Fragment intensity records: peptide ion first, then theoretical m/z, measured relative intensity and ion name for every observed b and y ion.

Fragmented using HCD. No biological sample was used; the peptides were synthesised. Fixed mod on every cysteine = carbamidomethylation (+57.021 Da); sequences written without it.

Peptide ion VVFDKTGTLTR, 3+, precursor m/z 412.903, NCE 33
175.119: 0.120 (y1)
199.144: 0.170 (b2)
276.167: 0.060 (y2)
388.735: 0.290 (y7 2+)
446.248: 0.170 (y8 2+)
490.298: 0.060 (y4)
519.783: 0.310 (y9 2+)
547.320: 0.650 (y5)
569.317: 0.070 (y10 2+)
648.367: 1.000 (y6)
776.462: 0.220 (y7)
891.489: 0.200 (y8)
1038.558: 0.020 (y9)

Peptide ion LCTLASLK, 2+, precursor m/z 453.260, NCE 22
147.113: 0.030 (y1)
260.197: 0.020 (y2)
274.122: 0.390 (b2)
347.229: 0.040 (y3)
375.170: 0.040 (b3)
396.718: 0.150 (y7 2+)
418.266: 0.070 (y4)
531.350: 0.110 (y5)
632.398: 1.000 (y6)
792.428: 0.380 (y7)

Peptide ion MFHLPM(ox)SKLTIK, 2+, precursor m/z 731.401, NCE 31
147.113: 0.110 (y1)
260.197: 0.060 (y2)
361.245: 0.050 (y3)
416.175: 1.000 (b3)
467.276: 0.020 (y8 2+)
474.329: 0.030 (y4)
523.818: 0.010 (y9 2+)
529.259: 0.340 (b4)
592.347: 0.260 (y10 2+)
601.807: 0.050 (b10 2+)
602.424: 0.020 (y5)
658.349: 0.030 (b11 2+)
665.881: 0.060 (y11 2+)
689.456: 0.030 (y6)
773.347: 0.010 (b6)
836.491: 0.030 (y7)
933.544: 0.710 (y8)
988.474: 0.010 (b8)
1046.628: 0.130 (y9)
1183.687: 0.030 (y10)
1202.606: 0.030 (b10)
1315.690: 0.010 (b11)